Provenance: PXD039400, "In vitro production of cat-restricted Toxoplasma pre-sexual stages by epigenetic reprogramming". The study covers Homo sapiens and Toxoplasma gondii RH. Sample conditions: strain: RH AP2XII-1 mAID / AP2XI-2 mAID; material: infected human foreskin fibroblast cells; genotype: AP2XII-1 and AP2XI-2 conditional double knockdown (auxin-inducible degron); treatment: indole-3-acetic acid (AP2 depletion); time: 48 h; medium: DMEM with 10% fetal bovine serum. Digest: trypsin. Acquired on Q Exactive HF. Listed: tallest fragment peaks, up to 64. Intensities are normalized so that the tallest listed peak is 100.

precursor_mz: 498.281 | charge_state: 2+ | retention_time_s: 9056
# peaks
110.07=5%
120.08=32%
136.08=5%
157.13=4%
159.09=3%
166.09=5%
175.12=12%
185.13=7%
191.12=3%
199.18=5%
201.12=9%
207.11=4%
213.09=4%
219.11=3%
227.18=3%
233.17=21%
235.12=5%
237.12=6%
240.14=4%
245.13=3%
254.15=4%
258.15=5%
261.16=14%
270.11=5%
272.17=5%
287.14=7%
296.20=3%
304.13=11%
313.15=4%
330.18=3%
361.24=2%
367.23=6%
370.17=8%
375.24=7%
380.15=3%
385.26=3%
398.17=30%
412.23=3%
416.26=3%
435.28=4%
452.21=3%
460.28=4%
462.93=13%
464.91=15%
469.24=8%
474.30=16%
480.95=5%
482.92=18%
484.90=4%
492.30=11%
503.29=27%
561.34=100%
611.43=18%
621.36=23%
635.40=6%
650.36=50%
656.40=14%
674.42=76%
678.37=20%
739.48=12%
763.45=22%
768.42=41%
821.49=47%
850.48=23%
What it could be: {"SSFLSVLSR": "very high"}
Chemical formula: C44H74N12O14
Calculated mass: 994.5447 Da
Protein match: Cap-specific mRNA (nucleoside-2'-O-)-methyltransferase 2 (BN1205_029110, B9QMY3)
Protein's organism: Toxoplasma gondii
Residues the ladder does not order: L7-S8
Identified fragments:
y1 175.12
y3 375.24
y4 474.30
y5 561.34
y6 674.42
y7 821.49
y2-NH3 245.13
y5-H2O^2 272.17
b3-H2O 304.13
imm. F 120.08